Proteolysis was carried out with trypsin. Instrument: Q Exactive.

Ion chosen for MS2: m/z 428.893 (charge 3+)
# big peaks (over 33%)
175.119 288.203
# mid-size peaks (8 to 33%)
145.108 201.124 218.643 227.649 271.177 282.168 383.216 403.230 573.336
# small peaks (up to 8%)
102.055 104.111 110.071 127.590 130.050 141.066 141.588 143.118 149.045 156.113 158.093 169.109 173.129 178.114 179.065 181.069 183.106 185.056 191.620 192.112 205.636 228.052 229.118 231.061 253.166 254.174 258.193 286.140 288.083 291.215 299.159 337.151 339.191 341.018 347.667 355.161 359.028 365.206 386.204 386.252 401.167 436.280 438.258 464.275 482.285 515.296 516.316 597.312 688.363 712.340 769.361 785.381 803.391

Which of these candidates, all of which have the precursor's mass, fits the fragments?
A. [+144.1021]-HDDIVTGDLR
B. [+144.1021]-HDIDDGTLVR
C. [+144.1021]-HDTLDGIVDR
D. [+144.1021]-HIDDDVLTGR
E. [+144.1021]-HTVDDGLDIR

(E)

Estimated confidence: 99%
Matched peaks: 175.12: y1, 288.20: y2, 403.23: y3, 516.32: y4, 573.34: y5, 688.36: y6, 803.39: y7, 282.17: b1, 141.59: b1^2, 383.22: b2, 192.11: b2^2, 482.29: b3, 597.31: b4, 299.16: b4^2, 712.34: b5, 769.36: b6, 158.09: y1-NH3, 271.18: y2-NH3, 386.20: y3-NH3, 785.38: y7-H2O, 365.21: b2-H2O, 183.11: b2-H2O^2, 464.28: b3-H2O, 347.67: b5-H2O^2, 254.17: a1, 173.13: int TV-CO, 201.12: int TV, 229.12: int LD, 231.06: int DD, 286.14: int DGL, 288.08: int DDG, 401.17: int DDGL, 110.07: imm(H), 145.11: whole tag